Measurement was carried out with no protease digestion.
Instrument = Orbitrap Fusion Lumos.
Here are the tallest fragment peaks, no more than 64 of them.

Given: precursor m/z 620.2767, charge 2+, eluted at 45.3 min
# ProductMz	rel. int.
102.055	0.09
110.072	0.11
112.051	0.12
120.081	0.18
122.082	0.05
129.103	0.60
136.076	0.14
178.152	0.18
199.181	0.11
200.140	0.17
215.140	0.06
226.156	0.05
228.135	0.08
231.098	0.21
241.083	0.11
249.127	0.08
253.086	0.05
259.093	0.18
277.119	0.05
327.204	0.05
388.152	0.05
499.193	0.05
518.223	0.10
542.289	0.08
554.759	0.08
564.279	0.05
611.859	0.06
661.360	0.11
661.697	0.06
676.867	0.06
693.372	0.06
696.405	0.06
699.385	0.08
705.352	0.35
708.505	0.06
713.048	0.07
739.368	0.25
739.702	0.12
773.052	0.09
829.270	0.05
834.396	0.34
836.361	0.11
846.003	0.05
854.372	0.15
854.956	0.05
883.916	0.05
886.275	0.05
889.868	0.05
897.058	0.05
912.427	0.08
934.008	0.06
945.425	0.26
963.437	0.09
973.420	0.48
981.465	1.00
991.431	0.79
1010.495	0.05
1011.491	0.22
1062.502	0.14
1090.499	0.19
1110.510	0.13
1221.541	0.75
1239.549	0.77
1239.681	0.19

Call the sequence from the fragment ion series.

The precursor ion (m/z 620.2767, charge 2+) has a neutral mass of 1238.539 Da.

y fragments, read from the C-terminus, starting with one water and one proton (19.018):
y2 249.127: +230.109 = a mass that would fit E + T, or M + V
y4 542.289: +293.162 = a mass that would fit H + R
y5 705.352: +163.063 = Y
y6 834.396: +129.044 = E
y7 981.465: +147.069 = F
y8 1110.510: +129.045 = E
MH+ minus the last y ion: 129.04 = E

b ladder, read from the N-terminal end, beginning with a proton (1.007):
b2 259.093: +258.086 = possibly E + E
b? 854.372: +595.279 = a gap (residues unknown)
b? 991.431: +137.059 = H
b? 1090.499: +99.068 = V
Going from the last b ion to the whole peptide (MH+ minus water): 131.04 = M

b 854.372 plus y 542.289 differs from the neutral mass plus two protons by 156.11 = R

Spectrum assigned to EEFEYRHVM (calc. 1238.539 Da).

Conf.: near certain
Annotation: 981.465 [y7]; 991.431 [b7]; 1239.549 [parent]; 973.420 [b7-H2O]; 705.352 [y5]; 834.396 [y6]; 231.098 [a2]; 1090.499 [b8]; 259.093 [b2]; 120.081 [imm(F)]; 854.372 [b6]; 136.076 [imm(Y)]; 1062.502 [a8]; 1110.510 [y8]; 836.361 [b6-H2O]; 241.083 [b2-H2O]; 110.072 [imm(H)]; 963.437 [a7]; 102.055 [a1]; 249.127 [y2]; 542.289 [y4]; 388.152 [b3-H2O]; 277.119 [internal-EF]